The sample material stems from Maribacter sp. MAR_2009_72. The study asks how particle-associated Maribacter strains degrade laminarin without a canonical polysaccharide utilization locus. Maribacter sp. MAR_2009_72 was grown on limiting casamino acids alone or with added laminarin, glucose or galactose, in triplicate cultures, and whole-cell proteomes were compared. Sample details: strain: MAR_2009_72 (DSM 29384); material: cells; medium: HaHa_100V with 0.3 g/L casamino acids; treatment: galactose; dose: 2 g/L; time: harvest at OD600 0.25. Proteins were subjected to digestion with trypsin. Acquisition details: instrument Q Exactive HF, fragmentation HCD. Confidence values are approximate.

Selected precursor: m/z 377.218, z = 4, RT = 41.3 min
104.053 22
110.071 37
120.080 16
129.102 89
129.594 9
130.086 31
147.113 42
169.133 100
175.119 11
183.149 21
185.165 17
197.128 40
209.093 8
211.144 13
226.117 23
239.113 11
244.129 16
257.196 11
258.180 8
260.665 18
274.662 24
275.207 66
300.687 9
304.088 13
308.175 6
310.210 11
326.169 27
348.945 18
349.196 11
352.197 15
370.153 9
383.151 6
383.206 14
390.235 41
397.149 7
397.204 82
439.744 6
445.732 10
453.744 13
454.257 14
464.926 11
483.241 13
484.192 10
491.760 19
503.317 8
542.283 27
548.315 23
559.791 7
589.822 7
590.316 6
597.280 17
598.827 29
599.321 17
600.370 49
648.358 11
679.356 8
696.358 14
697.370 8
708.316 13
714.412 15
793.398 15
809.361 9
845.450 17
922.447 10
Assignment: LPVLTHMNPLDKK
Probability: 99%
Other candidates: none
Modifications: none; Chemical formula: C68H116N18O18S; Backbone bonds with an ion: 12 of 12; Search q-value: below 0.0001; Protein: ATP-dependent Clp protease ATP-binding subunit ClpX (clpX, A0A1H4N1B5); Location: 301-313; Order taken from the database: none
Marked peaks: 169.13 int(PV-CO), 129.10 y_1-H2O, 275.21 y_2, 600.37 y_5, 147.11 y_1, 390.24 y_3, 197.13 int(PV), 110.07 H immonium, 130.09 y_1-NH3, 598.83 y_10²⁺, 326.17 int(PLD), 542.28 y_9²⁺, 548.32 int(PVLTH), 104.05 M immonium, 183.15 a_2, 491.76 y_8²⁺, 348.95 y_12⁴⁺, 845.45 y_7, 244.13 int(DK), 714.41 y_6, 352.20 int(LTH), 453.74 b_8²⁺, 211.14 b_2, 483.24 y_8-NH3²⁺, 239.11 int(TH), 464.93 y_12³⁺, 257.20 y_2-H2O, 310.21 b_3, 648.36 y_11²⁺, 349.20 y_6-NH3²⁺, 370.15 int(THM), 300.69 y_5²⁺, 129.59 y_2-NH3²⁺, 258.18 y_2-NH3, 679.36 int(PVLTHM), 503.32 y_4, 589.82 y_10-H2O²⁺, 590.32 y_10-NH3²⁺, 383.15 int(HMN)